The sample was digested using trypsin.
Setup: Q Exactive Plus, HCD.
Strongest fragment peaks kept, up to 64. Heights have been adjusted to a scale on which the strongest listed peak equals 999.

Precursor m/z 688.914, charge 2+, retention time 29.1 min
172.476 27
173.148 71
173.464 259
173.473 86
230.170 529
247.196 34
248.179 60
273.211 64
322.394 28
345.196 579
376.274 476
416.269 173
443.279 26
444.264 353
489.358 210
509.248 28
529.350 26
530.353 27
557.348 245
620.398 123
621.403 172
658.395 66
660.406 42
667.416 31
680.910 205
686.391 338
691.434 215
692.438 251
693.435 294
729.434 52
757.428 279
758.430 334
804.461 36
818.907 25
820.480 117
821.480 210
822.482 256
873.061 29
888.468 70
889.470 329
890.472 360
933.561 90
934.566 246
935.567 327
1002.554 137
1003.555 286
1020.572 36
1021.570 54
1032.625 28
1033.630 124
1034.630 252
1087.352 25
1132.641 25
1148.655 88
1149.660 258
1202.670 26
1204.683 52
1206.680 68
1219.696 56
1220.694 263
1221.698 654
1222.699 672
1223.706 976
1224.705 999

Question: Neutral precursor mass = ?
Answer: Taking the proton mass 1.00728 off the m/z and then multiplying by 2 gives 1375.813 Da.

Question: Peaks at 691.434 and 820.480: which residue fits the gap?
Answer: The observed gap, 129.046, agrees with the residue mass of glutamate (E), 129.043.

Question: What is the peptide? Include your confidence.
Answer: [+229.1629]-DVLEAMIK[+229.1629] - near certain, 99%

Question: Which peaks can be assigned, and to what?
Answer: 345.20 (b1) | 230.17 (whole tag) | 376.27 (y1) | 444.26 (b2) | 686.39 (b4) | 757.43 (b5) | 557.35 (b3) | 691.43 (y4) | 489.36 (y2) | 416.27 (a2) | 620.40 (y3) | 820.48 (y5) | 933.56 (y6) | 888.47 (b6) | 658.40 (a4) | 729.43 (a5) | 1032.63 (y7) | 529.35 (a3)

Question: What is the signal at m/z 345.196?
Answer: The signal at m/z 345.196 corresponds to b1, namely the first residue (D), charge 1+.

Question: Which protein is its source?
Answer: 2-methylcitrate dehydratase-like protein (CTHT_0013170, G0S1D1, Chaetomium thermophilum), residues 216 to 223.

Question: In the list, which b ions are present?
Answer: b1, b2, b3, b4, b5 and b6.